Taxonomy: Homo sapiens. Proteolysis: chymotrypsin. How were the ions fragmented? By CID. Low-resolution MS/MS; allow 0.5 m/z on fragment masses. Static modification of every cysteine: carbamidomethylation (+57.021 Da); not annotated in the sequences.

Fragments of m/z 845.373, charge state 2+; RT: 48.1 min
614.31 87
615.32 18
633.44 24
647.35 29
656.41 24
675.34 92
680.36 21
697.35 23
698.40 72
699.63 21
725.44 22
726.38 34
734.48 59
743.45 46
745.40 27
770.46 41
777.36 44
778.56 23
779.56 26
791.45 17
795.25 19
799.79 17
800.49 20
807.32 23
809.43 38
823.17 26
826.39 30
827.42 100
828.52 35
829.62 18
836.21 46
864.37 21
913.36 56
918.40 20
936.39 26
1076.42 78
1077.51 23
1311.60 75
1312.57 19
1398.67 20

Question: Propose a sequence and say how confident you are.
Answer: {"RQAEEPDSPDSVSSW": "almost certain, 99%"}

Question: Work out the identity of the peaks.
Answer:
680.36 y6+
777.36 y7+
864.37 y8+
1076.42 y10+
614.31 b5+
826.39 b7+
913.36 b8+
1311.60 b12+
656.41 b12++
1398.67 b13+
743.45 b14++
836.21 p-H2O++
615.32 b5+ isotope
1077.51 y10+ isotope
1312.57 b12+ isotope

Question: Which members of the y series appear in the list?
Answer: y6, y7, y8 and y10.